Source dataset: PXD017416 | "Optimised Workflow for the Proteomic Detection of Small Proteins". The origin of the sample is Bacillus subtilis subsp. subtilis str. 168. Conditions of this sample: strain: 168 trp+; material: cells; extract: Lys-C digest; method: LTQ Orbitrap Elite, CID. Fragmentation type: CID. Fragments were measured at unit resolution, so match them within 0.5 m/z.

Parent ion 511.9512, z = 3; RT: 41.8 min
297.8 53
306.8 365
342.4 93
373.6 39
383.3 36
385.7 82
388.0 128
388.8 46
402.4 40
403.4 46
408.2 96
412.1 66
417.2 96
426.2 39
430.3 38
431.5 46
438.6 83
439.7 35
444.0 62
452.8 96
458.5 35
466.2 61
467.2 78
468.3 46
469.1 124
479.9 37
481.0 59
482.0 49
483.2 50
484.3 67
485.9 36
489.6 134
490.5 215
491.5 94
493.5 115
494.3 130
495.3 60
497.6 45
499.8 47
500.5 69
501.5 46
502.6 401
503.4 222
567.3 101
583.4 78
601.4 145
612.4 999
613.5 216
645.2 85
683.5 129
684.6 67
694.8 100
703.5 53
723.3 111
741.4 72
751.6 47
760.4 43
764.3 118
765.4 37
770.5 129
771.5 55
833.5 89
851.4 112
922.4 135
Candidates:
  ERDVTYSAPLRVK	0.99
Chemical formula: C67H112N20O21
Calculated monoisotopic mass: 1532.8311 Da
Backbone bonds with an ion: 7 of 12
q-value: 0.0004
Protein: DNA-directed RNA polymerase subunit beta (rpoB, P37870)
Position in protein: 83-95
Observed mass: 1532.832 Da
Residues whose order the peaks leave open: R2-T5, P9-L10, V12-K13
Annotated peaks:
y3: 402.4
y5: 612.4
y5 2+: 306.8
y6: 683.5
y6 2+: 342.4
y7: 770.5
y7 2+: 385.7
y12 3+: 469.1
b5: 601.4
b6: 764.3
b7: 851.4
b7 2+: 426.2
b8: 922.4
b11 2+: 645.2
b5-H2O: 583.4
b8-H2O 2+: 452.8
b7-H2O 2+ or y11 3+: 417.2
y5 M+1: 613.5
y6 M+1: 684.6
b6 M+1: 765.4
y7 M+1: 771.5